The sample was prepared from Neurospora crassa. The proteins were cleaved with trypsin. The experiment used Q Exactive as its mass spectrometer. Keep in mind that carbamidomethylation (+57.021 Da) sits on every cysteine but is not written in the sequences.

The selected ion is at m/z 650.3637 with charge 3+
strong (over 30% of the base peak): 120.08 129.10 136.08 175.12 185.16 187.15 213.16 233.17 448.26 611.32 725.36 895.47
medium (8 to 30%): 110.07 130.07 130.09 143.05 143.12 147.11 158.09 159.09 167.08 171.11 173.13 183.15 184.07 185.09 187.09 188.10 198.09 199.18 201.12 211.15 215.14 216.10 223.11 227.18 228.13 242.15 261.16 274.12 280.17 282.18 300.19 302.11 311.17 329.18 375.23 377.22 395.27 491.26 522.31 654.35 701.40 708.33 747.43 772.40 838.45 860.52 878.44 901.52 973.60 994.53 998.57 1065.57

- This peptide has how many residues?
  Length: 19 residues.

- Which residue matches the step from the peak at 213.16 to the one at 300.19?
  A residue mass of 87.03, that of serine (S), matches the observed gap of 87.03.

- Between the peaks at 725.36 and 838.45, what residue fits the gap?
  Here the gap is 113.09, a match for leucine or isoleucine (L/I) with its residue mass of 113.08.

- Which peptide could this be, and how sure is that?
  VLSLVSDGLAVGLNYATTR, 0.99

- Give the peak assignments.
  136.08	imm(Y)
158.09	y(1)-NH3
175.12	y(1)
185.16	a(2)
213.16	b(2)
228.13	internal-AVG
242.15	internal-GLA
282.18	b(3)-H2O
300.19	b(3)
377.22	y(3)
395.27	b(4)-H2O
448.26	y(4)
611.32	y(5)
708.33	y(6)-NH3
725.36	y(6)
838.45	y(7)
878.44	y(8)-NH3
895.47	y(8)
994.53	y(9)
1065.57	y(10)

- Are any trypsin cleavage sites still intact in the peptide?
  There are none.

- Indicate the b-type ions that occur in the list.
  b2 and b3.

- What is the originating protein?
  Chaperone dnaK (NCU09485, Q7SBZ8), residues 211 to 229.

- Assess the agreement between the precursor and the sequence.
  The error is +3.2 ppm relative to the theoretical m/z of 650.3616.